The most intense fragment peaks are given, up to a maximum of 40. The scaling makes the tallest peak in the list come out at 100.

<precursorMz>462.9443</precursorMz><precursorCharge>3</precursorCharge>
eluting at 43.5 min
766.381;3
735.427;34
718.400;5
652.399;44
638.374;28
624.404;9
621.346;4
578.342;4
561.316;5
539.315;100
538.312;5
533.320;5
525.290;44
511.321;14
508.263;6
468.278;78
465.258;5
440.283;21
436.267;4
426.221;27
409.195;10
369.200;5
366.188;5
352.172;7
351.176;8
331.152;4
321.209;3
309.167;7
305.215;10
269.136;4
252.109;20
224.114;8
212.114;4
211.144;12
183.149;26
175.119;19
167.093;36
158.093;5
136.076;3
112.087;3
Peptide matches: {"(tmtpro)-YALPLVGH(cam)R": "75%"}
Neutral mass: 1385.811 Da
What each peak is:
imm(R-NH3): 112.087
imm(Y): 136.076
y1-NH3: 158.093
y1: 175.119
internal LP-CO: 183.149
internal LP: 211.144
internal GH(cam)-CO: 224.114
internal GH(cam): 252.109
intact tag: 305.215
internal VGH(cam): 351.176
y2-NH3: 352.172
y2: 369.200
y3-NH3: 409.195
y3: 426.221
a1: 440.283
b1: 468.278
y4-NH3: 508.263
a2: 511.321
y4: 525.290
b2: 539.315
internal PLVGH(cam): 561.316
y5-NH3: 621.346
a3: 624.404
y5: 638.374
b3: 652.399
y6-NH3: 718.400
y6: 735.427

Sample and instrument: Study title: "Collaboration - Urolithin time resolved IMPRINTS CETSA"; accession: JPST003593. Organism(s): Homo sapiens. Proteolysis: trypsin. Note that the data were acquired on Q Exactive with HCD fragmentation.